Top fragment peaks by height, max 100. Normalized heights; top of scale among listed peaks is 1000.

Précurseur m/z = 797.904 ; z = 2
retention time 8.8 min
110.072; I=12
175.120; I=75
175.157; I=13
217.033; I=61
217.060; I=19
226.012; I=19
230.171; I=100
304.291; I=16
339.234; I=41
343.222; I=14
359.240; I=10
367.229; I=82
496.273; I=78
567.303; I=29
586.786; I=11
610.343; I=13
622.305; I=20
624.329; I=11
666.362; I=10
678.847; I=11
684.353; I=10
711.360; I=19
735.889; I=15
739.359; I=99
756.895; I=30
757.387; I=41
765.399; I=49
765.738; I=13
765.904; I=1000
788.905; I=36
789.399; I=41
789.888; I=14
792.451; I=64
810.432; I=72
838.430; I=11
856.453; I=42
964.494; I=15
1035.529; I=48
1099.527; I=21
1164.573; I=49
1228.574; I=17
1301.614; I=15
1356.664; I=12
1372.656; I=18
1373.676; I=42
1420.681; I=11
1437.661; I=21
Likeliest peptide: (+229.16)-HEAGDVM(+15.99)GGHAIR [0.99]
Formula: C63[13C]4H108N21[15N]O21S; Theoretical neutral mass: 1593.7885 Da; Intensity explained: 82%; Bonds covered: 9 of 12; Protein match: Cathepsin B (Ctsb, P00787); Measured neutral mass: 1593.793 Da; Residues the ladder does not order: G8-H10, A11-I12
Ion assignments: Imm-H 110.072; y1 175.120; cleaved tag 230.171; a1 339.234; y3 359.240; b1 367.229; b2 496.273; b3 567.303; y6 610.343; b4 624.329; a5 711.360; b5 739.359; y7 757.387; parent-CH4SO²⁺ 765.904; parent-H2O²⁺ 788.905; parent-NH3²⁺ 789.399; y8-CH4SO 792.451; a6 810.432; b6 838.430; y8 856.453; y10-CH4SO 964.494; y11-CH4SO 1035.529; y11 1099.527; y12-CH4SO 1164.573; y12 1228.574; b12 1420.681

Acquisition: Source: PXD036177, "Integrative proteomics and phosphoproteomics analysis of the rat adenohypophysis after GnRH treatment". Organism of origin: Rattus norvegicus. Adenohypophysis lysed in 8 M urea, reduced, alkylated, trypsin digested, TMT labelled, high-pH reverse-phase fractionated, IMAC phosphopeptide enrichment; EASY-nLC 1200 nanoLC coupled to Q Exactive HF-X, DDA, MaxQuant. Enzymatic digestion was performed using trypsin. Fragmentation: HCD.